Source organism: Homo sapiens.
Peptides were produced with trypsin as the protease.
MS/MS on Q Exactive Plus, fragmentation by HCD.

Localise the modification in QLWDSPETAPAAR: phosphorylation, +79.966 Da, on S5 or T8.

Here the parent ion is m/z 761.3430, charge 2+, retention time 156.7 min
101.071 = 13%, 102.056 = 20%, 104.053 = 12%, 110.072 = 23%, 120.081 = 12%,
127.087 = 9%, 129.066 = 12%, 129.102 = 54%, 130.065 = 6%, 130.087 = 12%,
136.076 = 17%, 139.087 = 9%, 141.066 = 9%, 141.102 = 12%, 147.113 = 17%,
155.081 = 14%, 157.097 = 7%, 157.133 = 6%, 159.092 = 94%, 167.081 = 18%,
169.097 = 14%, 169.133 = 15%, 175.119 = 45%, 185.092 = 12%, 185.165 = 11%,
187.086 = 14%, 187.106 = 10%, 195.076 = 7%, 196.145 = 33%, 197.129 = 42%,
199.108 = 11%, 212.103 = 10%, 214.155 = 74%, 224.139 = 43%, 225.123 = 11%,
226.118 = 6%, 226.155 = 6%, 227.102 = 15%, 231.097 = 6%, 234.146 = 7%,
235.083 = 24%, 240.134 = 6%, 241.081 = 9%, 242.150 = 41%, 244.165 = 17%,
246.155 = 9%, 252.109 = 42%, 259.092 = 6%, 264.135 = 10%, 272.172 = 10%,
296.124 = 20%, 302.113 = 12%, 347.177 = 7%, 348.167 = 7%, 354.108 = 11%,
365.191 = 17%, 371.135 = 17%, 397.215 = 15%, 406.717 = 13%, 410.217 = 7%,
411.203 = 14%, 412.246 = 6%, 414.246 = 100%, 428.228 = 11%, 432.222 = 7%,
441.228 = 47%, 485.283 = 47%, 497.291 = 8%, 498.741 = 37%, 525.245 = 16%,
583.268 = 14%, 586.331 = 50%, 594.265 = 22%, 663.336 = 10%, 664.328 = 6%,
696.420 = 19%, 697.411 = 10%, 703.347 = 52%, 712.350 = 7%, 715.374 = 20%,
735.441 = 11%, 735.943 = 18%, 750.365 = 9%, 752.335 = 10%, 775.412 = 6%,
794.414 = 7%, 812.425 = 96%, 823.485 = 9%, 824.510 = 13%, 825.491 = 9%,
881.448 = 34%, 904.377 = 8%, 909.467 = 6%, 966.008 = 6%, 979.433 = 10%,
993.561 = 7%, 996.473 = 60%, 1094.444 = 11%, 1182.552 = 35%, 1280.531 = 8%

Compatible with y6 at 586.331, y7 at 715.374 and y8 at 812.425: S5. Not compatible: T8. The modification sits at S5, so the peptide is QLWDS(+79.97)PETAPAAR.

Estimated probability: 0.99
Identified fragments:
mz,ion
414.246,y4
812.425,y8
159.092,imm W
214.155,a2
996.473,y10-H3PO4
586.331,y6
441.228,y9-H3PO4++
485.283,y5
175.119,y1
224.139,b2-H2O
242.150,b2
498.741,y10-H3PO4++
1182.552,y11-H3PO4
881.448,y9-H3PO4
102.056,imm E
715.374,y7
525.245,b4-H2O
227.102,internal PE
169.097,internal AP
411.203,b3-NH3
101.071,a1
406.717,y8++
302.113,internal WD
141.102,internal AP-CO
428.228,b3
199.108,internal PE-CO
1094.444,y10
225.123,b2-NH3
979.433,y9
752.335,prec-H2O++
246.155,y2
1280.531,y11
410.217,b3-H2O
794.414,y8-H2O
712.350,prec-H3PO4++
240.134,internal APA
231.097,internal ET